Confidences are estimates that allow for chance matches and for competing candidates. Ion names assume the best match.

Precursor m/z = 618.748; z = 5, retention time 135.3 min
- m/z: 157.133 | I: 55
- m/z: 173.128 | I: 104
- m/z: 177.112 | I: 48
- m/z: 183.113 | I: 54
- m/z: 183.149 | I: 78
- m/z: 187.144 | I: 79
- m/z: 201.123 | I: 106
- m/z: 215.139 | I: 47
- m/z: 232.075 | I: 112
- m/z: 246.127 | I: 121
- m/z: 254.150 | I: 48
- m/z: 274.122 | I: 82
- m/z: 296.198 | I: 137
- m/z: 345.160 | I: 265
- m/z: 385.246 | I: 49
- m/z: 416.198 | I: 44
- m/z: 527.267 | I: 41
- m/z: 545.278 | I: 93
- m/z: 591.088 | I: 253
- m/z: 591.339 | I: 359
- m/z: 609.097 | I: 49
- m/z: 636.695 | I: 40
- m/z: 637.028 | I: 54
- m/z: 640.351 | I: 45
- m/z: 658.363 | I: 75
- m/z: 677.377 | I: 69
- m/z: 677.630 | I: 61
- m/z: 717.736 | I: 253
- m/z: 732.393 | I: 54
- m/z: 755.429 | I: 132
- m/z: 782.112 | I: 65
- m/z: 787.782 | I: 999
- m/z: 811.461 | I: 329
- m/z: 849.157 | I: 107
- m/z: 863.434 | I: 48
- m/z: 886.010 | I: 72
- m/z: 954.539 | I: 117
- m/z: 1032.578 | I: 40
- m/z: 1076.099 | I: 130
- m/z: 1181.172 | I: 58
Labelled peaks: y14++ = 886.010; y15++ +H = 954.539; y15+++ = 636.695; y17++ +GV = 1032.578; y18++ +S = 1076.099; y18+++ = 717.736; y19+++ +L = 755.429; y20++ +P = 1181.172; y20+++ = 787.782; y21+++ +A = 811.461; y22+++ +L = 849.157; b2 +VT = 201.123; b4 +LA = 385.246; b5 +C(cam) = 545.278; b6 +L = 658.363; b2-H2O = 183.113; b3-H2O = 296.198; b5-H2O = 527.267; b6-H2O = 640.351; a2 = 173.128; internal-TL-CO = 187.144; internal-TL = 215.139; internal-AC(cam) = 232.075; internal-C(cam)L-CO = 246.127; internal-C(cam)L = 274.122; internal-LAC(cam) = 345.160; internal-AC(cam)LA = 416.198; y15+++ M+1 = 637.028
Rank 1: VTLAC(cam)LAPLSGVHFQLWRGEKELLVPR (prob. 90%)
Formula: C142H229N39O36S
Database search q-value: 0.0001
Precursor neutral mass: 3088.704 Da
Residues whose order the peaks leave open: V1-T2, L3-A4, G11-V12, F14-R27

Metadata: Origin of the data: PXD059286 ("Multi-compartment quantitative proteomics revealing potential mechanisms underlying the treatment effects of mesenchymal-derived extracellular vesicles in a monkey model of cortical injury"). Source species: Macaca mulatta. Experimental condition: material: depleted plasma; health: cortical injury of primary motor cortex; time: 14 days after injury (before second infusion). The enzyme used for digestion was trypsin. Fragmentation by HCD; spectra measured on Orbitrap Fusion Lumos.